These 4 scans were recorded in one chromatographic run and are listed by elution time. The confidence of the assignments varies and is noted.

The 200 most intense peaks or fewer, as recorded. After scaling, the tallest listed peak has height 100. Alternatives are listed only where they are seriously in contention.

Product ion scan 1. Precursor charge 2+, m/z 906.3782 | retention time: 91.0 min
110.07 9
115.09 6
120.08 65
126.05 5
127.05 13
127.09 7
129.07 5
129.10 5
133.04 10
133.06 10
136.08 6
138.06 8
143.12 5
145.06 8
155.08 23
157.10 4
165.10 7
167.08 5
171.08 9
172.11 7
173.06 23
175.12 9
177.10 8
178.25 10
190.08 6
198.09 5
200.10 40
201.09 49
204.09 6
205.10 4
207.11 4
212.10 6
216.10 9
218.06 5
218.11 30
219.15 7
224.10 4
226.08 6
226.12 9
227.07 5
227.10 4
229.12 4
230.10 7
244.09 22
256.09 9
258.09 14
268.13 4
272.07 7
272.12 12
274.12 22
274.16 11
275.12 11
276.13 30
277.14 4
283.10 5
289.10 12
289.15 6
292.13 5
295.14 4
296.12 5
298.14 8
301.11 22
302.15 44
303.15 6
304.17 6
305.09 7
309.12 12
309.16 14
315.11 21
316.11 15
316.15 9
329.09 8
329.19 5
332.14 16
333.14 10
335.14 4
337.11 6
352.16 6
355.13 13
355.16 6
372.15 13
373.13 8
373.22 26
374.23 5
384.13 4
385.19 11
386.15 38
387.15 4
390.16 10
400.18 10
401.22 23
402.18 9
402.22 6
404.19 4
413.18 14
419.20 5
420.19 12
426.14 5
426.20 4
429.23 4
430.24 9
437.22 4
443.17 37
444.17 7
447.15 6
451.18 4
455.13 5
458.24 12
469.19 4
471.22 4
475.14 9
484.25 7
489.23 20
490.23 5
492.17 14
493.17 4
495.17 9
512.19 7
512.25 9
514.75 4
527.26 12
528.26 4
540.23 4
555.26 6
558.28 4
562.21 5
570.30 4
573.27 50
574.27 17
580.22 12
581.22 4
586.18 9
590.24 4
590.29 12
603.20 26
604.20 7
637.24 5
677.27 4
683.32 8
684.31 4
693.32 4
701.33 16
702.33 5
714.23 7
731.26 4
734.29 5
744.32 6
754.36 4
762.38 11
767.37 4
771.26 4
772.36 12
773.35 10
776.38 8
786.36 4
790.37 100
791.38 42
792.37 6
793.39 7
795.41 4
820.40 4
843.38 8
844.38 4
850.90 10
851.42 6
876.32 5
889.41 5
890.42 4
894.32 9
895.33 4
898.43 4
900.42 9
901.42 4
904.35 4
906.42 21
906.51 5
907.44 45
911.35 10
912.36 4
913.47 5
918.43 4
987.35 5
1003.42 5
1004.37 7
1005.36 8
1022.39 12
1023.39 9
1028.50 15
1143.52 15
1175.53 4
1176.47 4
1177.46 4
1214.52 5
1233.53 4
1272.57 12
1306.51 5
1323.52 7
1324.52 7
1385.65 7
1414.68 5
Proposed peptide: GSFQC(cam)GPC(cam)QPGFVGDQA (high, 99%)
Backbone bonds with an ion: 12 of 16; Protein: Cartilage oligomeric matrix protein (COMP, P49747)
Labelled peaks: 218.11 -> y2 | 390.16 -> y4 | 489.23 -> y5 | 693.32 -> y7 | 790.37 -> y8 | 918.43 -> y9 | 145.06 -> b2 | 292.13 -> b3 | 420.19 -> b4 | 580.22 -> b5 | 637.24 -> b6 | 734.29 -> b7 | 894.32 -> b8 | 1022.39 -> b9 | 1323.52 -> b12 | 200.10 -> y2-18 | 201.09 -> y2-17 | 372.15 -> y4-18 | 373.13 -> y4-17 | 471.22 -> y5-18 | 772.36 -> y8-18 | 773.35 -> y8-17 | 900.42 -> y9-18 | 1214.52 -> y12-18 | 127.05 -> b2-18 | 274.12 -> b3-18 | 402.18 -> b4-18 | 562.21 -> b5-18 | 876.32 -> b8-18 | 1004.37 -> b9-18 | 1005.36 -> b9-17 | 1306.51 -> b12-17 | 272.12 -> int. VGD | 301.11 -> int. GDQ | 302.15 -> int. PGF | 304.17 -> int. GFV | 315.11 -> int. C(cam)GP | 386.15 -> int. PC(cam)Q | 400.18 -> int. VGDQ | 401.22 -> int. PGFV | 419.20 -> int. FVGD | 443.17 -> int. QC(cam)GP | 458.24 -> int. PGFVG | 475.14 -> int. C(cam)GPC(cam) | 540.23 -> int. PC(cam)QPG | 573.27 -> int. PGFVGD | 120.08 -> Imm-F | 133.04 -> Imm-C(cam) | 303.15 -> int. PGF isotope | 387.15 -> int. PC(cam)Q isotope | 402.22 -> int. PGFV isotope | 444.17 -> int. QC(cam)GP isotope | 490.23 -> y5 isotope | 574.27 -> int. PGFVGD isotope | 581.22 -> b5 isotope | 791.38 -> y8 isotope | 895.33 -> b8 isotope | 901.42 -> y9-18 isotope | 1023.39 -> b9 isotope | 1324.52 -> b12 isotope

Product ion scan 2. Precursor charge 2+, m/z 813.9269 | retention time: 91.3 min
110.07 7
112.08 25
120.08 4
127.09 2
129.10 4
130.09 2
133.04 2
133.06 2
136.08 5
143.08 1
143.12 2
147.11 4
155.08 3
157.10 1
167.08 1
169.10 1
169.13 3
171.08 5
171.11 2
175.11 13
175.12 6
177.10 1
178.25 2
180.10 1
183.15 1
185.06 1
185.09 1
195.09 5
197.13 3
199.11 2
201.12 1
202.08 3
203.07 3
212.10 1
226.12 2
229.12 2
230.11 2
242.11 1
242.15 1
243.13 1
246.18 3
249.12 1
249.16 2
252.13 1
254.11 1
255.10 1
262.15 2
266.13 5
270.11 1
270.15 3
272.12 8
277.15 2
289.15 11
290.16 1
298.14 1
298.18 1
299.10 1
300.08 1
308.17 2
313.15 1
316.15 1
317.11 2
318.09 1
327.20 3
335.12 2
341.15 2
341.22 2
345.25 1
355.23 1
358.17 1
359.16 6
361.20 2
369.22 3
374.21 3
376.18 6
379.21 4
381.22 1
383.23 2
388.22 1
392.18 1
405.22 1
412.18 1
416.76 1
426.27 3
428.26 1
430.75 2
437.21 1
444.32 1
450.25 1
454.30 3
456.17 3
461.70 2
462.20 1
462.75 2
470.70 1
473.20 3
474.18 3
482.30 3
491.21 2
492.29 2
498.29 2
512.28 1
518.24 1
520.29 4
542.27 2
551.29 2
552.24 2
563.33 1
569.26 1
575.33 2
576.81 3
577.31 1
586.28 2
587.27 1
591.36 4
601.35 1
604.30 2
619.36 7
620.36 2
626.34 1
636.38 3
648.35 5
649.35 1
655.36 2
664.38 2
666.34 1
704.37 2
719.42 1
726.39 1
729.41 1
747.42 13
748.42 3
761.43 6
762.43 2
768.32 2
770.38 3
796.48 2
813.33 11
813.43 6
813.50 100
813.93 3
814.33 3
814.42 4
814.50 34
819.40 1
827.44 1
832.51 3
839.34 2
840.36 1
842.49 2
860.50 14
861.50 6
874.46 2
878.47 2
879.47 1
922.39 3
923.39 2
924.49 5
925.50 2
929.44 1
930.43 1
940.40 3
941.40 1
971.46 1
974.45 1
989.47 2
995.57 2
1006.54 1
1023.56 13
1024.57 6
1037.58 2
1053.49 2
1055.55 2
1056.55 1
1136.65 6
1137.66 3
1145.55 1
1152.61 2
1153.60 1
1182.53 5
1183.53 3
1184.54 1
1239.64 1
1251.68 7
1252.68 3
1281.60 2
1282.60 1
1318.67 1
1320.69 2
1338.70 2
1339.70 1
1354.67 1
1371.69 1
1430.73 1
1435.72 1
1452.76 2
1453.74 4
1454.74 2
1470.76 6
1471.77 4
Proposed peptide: not identified

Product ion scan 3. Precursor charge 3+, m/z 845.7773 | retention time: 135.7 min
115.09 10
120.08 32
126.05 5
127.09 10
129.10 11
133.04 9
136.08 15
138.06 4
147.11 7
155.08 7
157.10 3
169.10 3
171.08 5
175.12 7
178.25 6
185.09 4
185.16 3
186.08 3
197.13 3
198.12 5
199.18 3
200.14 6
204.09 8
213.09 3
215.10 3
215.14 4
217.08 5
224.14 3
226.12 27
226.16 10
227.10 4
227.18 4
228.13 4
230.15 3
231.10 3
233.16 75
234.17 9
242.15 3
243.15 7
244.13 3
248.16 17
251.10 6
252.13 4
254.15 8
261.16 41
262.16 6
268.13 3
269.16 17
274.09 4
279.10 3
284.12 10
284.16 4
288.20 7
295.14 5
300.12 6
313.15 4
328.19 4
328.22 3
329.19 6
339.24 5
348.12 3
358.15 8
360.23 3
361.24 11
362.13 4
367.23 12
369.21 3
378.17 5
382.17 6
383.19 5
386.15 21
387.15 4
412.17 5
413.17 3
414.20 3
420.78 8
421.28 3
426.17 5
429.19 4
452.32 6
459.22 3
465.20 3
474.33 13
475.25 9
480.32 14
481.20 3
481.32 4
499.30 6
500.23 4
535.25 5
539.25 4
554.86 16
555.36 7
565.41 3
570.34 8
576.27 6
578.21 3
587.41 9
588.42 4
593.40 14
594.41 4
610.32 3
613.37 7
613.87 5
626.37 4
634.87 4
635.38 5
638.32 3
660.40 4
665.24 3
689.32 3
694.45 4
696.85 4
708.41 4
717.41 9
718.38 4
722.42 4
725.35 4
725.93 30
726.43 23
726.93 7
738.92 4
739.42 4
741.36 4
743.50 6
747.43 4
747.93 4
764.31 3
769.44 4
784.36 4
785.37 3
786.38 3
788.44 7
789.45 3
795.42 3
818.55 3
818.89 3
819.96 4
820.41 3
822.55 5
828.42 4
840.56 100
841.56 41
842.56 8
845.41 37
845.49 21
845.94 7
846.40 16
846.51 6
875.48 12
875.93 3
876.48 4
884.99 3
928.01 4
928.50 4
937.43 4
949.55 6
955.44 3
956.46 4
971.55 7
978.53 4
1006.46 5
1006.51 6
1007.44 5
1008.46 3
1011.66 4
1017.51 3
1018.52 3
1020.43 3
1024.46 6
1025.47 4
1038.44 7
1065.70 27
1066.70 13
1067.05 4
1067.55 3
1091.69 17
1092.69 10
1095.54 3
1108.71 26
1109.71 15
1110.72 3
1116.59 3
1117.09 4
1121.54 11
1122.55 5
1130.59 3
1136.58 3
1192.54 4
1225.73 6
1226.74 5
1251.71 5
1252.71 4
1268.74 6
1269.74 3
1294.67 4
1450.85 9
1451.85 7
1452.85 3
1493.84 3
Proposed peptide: unidentified

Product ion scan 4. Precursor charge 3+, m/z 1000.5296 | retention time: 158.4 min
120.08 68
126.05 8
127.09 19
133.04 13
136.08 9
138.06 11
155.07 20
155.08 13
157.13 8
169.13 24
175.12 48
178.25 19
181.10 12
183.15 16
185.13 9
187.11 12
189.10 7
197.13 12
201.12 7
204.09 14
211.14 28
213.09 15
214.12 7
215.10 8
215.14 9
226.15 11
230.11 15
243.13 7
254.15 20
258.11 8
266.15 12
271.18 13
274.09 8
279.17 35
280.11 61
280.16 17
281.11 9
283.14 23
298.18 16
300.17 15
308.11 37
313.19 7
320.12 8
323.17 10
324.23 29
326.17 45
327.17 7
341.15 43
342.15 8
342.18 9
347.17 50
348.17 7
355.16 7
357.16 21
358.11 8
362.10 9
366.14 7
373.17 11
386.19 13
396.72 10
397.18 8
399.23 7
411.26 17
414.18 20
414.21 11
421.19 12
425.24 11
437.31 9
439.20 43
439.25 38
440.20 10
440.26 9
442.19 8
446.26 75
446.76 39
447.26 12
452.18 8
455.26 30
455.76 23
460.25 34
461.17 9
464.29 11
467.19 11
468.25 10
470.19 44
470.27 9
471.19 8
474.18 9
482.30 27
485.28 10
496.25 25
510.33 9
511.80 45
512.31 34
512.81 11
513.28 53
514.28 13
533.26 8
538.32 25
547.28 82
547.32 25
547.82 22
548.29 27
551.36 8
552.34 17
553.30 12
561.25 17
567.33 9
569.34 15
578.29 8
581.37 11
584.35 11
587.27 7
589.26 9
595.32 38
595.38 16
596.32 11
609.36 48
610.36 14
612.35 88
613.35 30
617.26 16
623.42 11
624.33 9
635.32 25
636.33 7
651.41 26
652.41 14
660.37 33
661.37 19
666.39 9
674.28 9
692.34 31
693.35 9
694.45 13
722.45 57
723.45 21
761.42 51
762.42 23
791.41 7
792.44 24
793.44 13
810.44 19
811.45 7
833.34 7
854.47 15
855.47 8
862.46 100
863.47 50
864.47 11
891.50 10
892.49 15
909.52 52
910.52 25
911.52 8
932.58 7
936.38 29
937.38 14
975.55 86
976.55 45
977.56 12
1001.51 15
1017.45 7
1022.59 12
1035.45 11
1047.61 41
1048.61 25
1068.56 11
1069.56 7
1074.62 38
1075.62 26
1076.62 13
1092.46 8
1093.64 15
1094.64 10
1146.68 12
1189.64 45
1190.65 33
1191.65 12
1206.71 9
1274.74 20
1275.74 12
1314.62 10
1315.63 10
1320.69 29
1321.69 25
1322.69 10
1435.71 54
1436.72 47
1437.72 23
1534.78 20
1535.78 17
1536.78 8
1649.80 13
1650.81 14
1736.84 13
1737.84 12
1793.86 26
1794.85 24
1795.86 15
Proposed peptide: (carb)-KQNVVPTVLALGSDVDMDVLTTLSLGDR (medium, 75%) / K(carb)QNVVPTVLALGSDVDMDVLTTLSLGDR (very low, 15%)
Positional isomers that this scan does not fully resolve.
Protein: Collagen alpha-2(VI) chain (COL6A2, P12110)
Labelled peaks under the best match: 175.12 -> y1 | 347.17 -> y3 | 460.25 -> y4 | 547.28 -> y5 | 660.37 -> y6 | 761.42 -> y7 | 862.46 -> y8 | 975.55 -> y9 | 1074.62 -> y10 | 1189.64 -> y11 | 595.32 -> y11^2+ | 1320.69 -> y12 | 1435.71 -> y13 | 1534.78 -> y14 | 1649.80 -> y15 | 1736.84 -> y16 | 1793.86 -> y17 | 300.17 -> b2 | 414.21 -> b3 | 513.28 -> b4 | 612.35 -> b5 | 810.44 -> b7 | 909.52 -> b8 | 455.26 -> b8^2+ | 1022.59 -> b9 | 511.80 -> b9^2+ | 1093.64 -> b10 | 547.32 -> b10^2+ | 1206.71 -> b11 | 283.14 -> b2-17 | 397.18 -> b3-17 | 496.25 -> b4-17 | 792.44 -> b7-18 | 396.72 -> b7-18^2+ | 891.50 -> b8-18 | 892.49 -> b8-17 | 446.26 -> b8-18^2+ | 485.28 -> a4 | 584.35 -> a5 | 157.13 -> int. LA-28 | 169.13 -> int. VP-28 | 185.13 -> int. LA | 187.11 -> int. DV-28 | 197.13 -> int. VP | 201.12 -> int. TV | 214.12 -> int. NV | 215.10 -> int. DV | 215.14 -> int. LT | 280.16 -> int. VPT-18 | 298.18 -> int. VPT | 313.19 -> int. NVV | 342.18 -> int. QNV | 362.10 -> int. DMD | 373.17 -> int. LGSD | 411.26 -> int. PTVL | 461.17 -> int. DVDM | 482.30 -> int. PTVLA | 595.38 -> int. PTVLAL | 348.17 -> y3 isotope | 446.76 -> b8-18^2+ isotope | 447.26 -> b8-18^2+ 2nd isotope | 455.76 -> b8^2+ isotope | 512.31 -> b9^2+ isotope | 512.81 -> b9^2+ 2nd isotope | 514.28 -> b4 isotope | 547.82 -> b10^2+ isotope | 548.29 -> y5 isotope | 613.35 -> b5 isotope | 661.37 -> y6 isotope | 762.42 -> y7 isotope | 793.44 -> b7-18 isotope | 811.45 -> b7 isotope | 863.47 -> y8 isotope | 864.47 -> y8 2nd isotope | 910.52 -> b8 isotope | 911.52 -> b8 2nd isotope | 976.55 -> y9 isotope | 977.56 -> y9 2nd isotope | 1075.62 -> y10 isotope | 1076.62 -> y10 2nd isotope | 1094.64 -> b10 isotope | 1190.65 -> y11 isotope | 1191.65 -> y11 2nd isotope | 1321.69 -> y12 isotope | 1322.69 -> y12 2nd isotope | 1436.72 -> y13 isotope | 1437.72 -> y13 2nd isotope | 1535.78 -> y14 isotope | 1536.78 -> y14 2nd isotope | 1650.81 -> y15 isotope | 1737.84 -> y16 isotope | 1794.85 -> y17 isotope | 1795.86 -> y17 2nd isotope

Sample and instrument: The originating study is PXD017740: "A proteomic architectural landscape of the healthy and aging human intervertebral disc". The sample analysed here came from Homo sapiens. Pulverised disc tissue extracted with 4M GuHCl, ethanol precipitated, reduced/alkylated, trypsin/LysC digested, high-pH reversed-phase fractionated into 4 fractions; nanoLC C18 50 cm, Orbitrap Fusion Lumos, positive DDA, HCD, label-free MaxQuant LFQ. Sample conditions: material: intervertebral disc; extract: 4M guanidine hydrochloride extract, tryptic peptides; fraction: high pH reversed-phase fraction 2. Digest: trypsin. Spectra were recorded on Orbitrap Fusion Lumos using HCD fragmentation.